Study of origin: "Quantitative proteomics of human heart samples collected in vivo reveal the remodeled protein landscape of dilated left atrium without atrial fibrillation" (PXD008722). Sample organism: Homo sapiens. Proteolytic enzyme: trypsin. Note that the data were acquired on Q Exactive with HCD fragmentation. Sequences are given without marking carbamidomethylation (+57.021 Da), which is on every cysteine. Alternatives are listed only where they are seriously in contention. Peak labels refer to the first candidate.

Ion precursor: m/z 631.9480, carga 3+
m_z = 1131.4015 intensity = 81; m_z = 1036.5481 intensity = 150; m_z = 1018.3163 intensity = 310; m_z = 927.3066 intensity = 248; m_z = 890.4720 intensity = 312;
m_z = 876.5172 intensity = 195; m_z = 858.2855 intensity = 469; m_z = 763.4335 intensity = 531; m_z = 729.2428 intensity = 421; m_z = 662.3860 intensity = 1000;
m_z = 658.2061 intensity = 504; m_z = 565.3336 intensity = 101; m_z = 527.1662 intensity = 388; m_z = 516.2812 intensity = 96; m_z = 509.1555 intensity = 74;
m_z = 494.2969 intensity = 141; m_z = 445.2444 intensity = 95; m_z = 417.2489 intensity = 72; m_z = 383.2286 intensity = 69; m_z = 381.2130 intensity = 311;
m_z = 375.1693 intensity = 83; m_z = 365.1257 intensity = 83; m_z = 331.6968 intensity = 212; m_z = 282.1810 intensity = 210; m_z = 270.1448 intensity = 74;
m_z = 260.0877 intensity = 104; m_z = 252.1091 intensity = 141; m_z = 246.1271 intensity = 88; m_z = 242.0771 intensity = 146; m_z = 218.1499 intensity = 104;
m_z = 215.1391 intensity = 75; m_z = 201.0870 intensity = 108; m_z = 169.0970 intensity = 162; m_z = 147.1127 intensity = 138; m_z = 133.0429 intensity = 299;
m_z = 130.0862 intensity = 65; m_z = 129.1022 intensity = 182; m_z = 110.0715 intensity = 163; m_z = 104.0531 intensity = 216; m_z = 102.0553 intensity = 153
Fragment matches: {"147.11": "y1", "218.15": "y2", "381.21": "y3", "494.30": "y4", "565.33": "y5", "662.39": "y6", "331.70": "y6^2", "763.43": "y7", "876.52": "y8", "1036.55": "y9", "252.11": "b2", "527.17": "b4", "658.21": "b5", "729.24": "b6", "365.13": "b6^2", "858.29": "b7", "1018.32": "b8", "1131.40": "b9", "129.10": "y1-H2O", "130.09": "y1-NH3", "509.16": "b4-H2O", "169.10": "internal PA", "201.09": "internal AE", "215.14": "internal LT", "270.14": "internal TPA", "282.18": "internal PAI", "375.17": "internal CLT", "383.23": "internal LTPA", "445.24": "internal PAIY", "516.28": "internal PAIYA", "102.06": "Imm-E", "104.05": "Imm-M", "110.07": "Imm-H", "133.04": "Imm-C(cam)"}
Likeliest peptide: HNN(+0.98)CMAECLTPAIYAK (probable)
Elemental formula: C79H124N22O26S3; Monoisotopic mass: 1892.8219 Da; Error: +0.1 ppm; Intensity explained: 88%; Cleavages seen: 13 of 15; Source protein: Creatine kinase S-type, mitochondrial (CKMT2, P17540); Residues: 60-75; Protein's organism: Homo sapiens; Precursor neutral mass: 1892.822 Da; Residues whose order the peaks leave open: H1-N2, N3-C4